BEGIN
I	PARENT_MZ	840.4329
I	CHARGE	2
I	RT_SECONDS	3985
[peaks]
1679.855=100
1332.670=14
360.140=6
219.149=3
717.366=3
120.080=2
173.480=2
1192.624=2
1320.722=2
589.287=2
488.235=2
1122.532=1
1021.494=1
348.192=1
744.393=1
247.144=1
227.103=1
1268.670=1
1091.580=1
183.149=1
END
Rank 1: FVTPLTSM[+15.9949]VVTKPED
Reliability: high
Chemical formula: C75H122N16O25S
Share of listed intensity explained: 96%
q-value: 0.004
Protein: Inter-alpha-trypsin inhibitor heavy chain H3 (ITIH3, Q06033)
Organism: Homo sapiens
Marked peaks: 120.080 = imm. F | 219.149 = a2 | 247.144 = b2 | 348.192 = b3 | 360.140 = y3 | 488.235 = y4 | 589.287 = y5 | 717.366 = y13 2+ | 1021.494 = y9 | 1091.580 = b10 | 1122.532 = y10 | 1192.624 = b11 | 1268.670 = y12-CH4SO | 1320.722 = b12 | 1332.670 = y12 | 1679.855 = precursor

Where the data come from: The material is from Homo sapiens. Conditions of this sample: run type: fraction series; strain: SK-N-MC expressing HLA-A*02:01; material: cells; health: Ewing sarcoma; treatment: untreated; extract: HLA class I peptides (bb7.2 immunoprecipitation); fraction: 1. Protease: none. Spectra from Orbitrap Fusion.